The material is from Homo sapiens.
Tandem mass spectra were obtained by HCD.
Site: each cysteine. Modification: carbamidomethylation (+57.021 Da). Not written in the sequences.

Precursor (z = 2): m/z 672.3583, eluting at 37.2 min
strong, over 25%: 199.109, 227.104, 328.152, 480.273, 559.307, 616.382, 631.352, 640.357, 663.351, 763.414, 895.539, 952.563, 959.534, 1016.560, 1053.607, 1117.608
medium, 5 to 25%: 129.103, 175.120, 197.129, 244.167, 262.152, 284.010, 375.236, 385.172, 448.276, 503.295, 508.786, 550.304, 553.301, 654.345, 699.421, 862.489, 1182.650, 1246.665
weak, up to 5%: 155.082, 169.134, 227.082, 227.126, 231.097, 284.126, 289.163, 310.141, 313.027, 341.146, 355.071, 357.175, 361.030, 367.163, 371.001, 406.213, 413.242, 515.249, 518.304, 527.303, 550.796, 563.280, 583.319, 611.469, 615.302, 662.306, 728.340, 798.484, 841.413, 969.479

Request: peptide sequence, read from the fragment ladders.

In neutral form, the 2+ precursor at m/z 672.3583 has a mass of 1342.702 Da.

Reading the y ions from the C-terminus, with water plus a proton (19.018) as the start:
y1 175.120: +156.102 = R
y2 262.152: +87.032 = S
y3 375.236: +113.084 = L/I
y4 503.295: +128.059 = Q
y5 616.382: +113.087 = L/I
y6 763.414: +147.032 = M(+15.99)
y7 862.489: +99.075 = V
y8 959.534: +97.045 = P
y9 1016.560: +57.026 = G
y10 1117.608: +101.048 = T
y11 1246.665: +129.057 = E
From the final y ion to the full peptide (MH+): 97.04 = P

From a start of one proton (1.007), the b ions read from the N-terminal end:
b2 227.104: +226.097 = maybe E + P; order not shown
b3 328.152: +101.048 = T
b4 385.172: +57.020 = G
b 728.340: +343.168 = unidentified residues
b 841.413: +113.073 = L/I
b 969.479: +128.066 = Q
Delta (MH+ - H2O - last b): 356.22 = unidentified residues

The peptide comes out as PETGPVM[Oxidation]LQISR, calculated mass 1342.691 Da. These steps cannot tell L from I.

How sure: 0.99
Interpreted peaks: 155.08 [int GP], 169.13 [int PV-CO], 175.12 [y1], 197.13 [int PV], 199.11 [a2], 227.10 [b2], 231.10 [int ET], 262.15 [y2], 310.14 [b3-H2O], 328.15 [b3], 357.18 [a4], 367.16 [b4-H2O], 375.24 [y3], 385.17 [b4], 448.28 [y8-CH4SO^2], 480.27 [y8^2], 503.30 [y4], 508.79 [y9^2], 550.30 [y10-H2O^2], 550.80 [y10-NH3^2], 559.31 [y10^2], 563.28 [b6-H2O], 616.38 [y5], 640.36 [precursor-CH4SO^2], 663.35 [precursor-H2O^2], 699.42 [y6-CH4SO], 728.34 [b7], 763.41 [y6], 798.48 [y7-CH4SO], 841.41 [b8], 862.49 [y7], 895.54 [y8-CH4SO], 952.56 [y9-CH4SO], 959.53 [y8], 969.48 [b9], 1016.56 [y9], 1053.61 [y10-CH4SO], 1117.61 [y10], 1182.65 [y11-CH4SO], 1246.67 [y11]